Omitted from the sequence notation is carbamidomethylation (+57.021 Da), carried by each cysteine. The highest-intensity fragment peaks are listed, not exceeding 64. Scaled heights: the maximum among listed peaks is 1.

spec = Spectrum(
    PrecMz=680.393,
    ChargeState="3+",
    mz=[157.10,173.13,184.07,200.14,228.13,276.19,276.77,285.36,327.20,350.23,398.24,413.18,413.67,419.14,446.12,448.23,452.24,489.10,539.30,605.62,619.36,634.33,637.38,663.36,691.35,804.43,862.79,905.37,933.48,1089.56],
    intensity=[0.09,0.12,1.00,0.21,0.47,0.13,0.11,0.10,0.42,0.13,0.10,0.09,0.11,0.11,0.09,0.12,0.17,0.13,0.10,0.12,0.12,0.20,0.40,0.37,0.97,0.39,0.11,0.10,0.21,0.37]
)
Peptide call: NLVLIGAGVIGVELGSVWSR
Est. probability: 0.90
Modified residues: none; Formula: C93H155N25O26; Theoretical neutral mass: 2038.1575 Da; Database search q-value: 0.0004; Source protein: Dihydrolipoyl dehydrogenase (NEMVEDRAFT_v1g177276, A7RFT6); Location: 217-236; Taxon: Nematostella vectensis; Order not shown by the fragments: N1-L2, L4-I10, G11-V12, S16-V17, W18-R20
Labelled peaks:
- y6, 691.35
- b2, 228.13
- b3, 327.20
- y7, 804.43
- y10, 1089.56
- a2, 200.14
- y8, 933.48
- y5, 634.33
- y3, 448.23
- GV internal, 157.10

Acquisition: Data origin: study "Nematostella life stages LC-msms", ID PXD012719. The sample is from Nematostella vectensis. Digestion was done with trypsin. Instrument of acquisition: Q Exactive. Fragment m/z values are singly charged equivalents where a charge could be assigned, and as recorded otherwise.